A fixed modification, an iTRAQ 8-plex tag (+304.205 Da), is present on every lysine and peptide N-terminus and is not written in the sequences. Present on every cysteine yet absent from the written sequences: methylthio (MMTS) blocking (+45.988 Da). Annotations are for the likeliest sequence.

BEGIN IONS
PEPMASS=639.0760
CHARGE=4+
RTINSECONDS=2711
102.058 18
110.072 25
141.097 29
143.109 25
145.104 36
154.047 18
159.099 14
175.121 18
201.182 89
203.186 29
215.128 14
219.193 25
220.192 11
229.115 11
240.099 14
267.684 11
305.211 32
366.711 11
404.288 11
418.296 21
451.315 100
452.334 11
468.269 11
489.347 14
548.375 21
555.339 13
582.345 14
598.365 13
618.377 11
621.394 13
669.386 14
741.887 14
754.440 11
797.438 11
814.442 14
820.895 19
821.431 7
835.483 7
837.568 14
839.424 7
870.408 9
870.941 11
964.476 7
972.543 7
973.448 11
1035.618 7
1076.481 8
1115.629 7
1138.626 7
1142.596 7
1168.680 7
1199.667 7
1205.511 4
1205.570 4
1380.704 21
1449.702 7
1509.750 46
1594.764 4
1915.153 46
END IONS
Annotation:
451.315 y1
814.442 y4
418.296 b1
618.377 b3
1380.704 b9
1509.750 b10
820.895 b11²⁺
305.211 cleaved tag
Hits:
#1 LAEQAERYDEMVESM(ox)K (moderate)
#2 LAEQAERYDEM(ox)VESMK (very weak)
Protein match: 14-3-3 protein epsilon (YWHAE, P62258)

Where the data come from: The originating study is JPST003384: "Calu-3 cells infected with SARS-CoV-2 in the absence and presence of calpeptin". Sampled organism(s): Homo sapiens. The sample: strain: Calu-3; material: cells. Protease for the digest: trypsin. The instrument was TripleTOF 5600.